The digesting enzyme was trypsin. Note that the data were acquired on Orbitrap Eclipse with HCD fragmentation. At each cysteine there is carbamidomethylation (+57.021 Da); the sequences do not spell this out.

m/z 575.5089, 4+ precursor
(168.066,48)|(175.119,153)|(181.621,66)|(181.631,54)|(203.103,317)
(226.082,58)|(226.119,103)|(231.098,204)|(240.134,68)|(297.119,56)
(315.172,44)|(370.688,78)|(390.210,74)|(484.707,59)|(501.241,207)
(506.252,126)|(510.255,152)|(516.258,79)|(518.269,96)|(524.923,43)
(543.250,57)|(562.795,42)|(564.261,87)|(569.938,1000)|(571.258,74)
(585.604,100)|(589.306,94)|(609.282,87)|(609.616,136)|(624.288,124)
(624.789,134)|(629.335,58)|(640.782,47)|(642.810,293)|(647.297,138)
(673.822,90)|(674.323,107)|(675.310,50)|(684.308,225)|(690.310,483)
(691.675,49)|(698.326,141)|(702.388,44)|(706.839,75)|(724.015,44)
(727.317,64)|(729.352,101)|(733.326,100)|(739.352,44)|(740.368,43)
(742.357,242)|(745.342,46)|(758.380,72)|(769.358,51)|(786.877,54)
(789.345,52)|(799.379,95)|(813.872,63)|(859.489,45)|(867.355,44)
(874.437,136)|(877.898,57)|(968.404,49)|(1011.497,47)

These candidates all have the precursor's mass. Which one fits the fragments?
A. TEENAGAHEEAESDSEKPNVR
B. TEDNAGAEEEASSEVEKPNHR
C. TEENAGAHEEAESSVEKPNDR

C; TEENAGAHEEAESSVEKPNDR. Looking at matched b and y ions, we get 11 for A, 5 for B and 15 for C.

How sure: confident, 99%
Fragment matches:
175.119 → y1
501.241 → y4
629.335 → y5
315.172 → y5²⁺
758.380 → y6
516.258 → y9²⁺
745.342 → y13²⁺
813.872 → y14²⁺
877.898 → y16²⁺
585.604 → y16³⁺
609.282 → y17³⁺
647.297 → y18³⁺
690.310 → y19³⁺
733.326 → y20³⁺
231.098 → b2
740.368 → y6-H2O
370.688 → y6-H2O²⁺
203.103 → a2
609.616 → y17³⁺ 13C
Apparently also in the isolation window: QNAQCLHGDIAQSQR, charge 3, m/z 575.94; its peaks: y3 390.210, y4 518.269, y5 589.306, y6 702.388, y8 874.437, y9 1011.497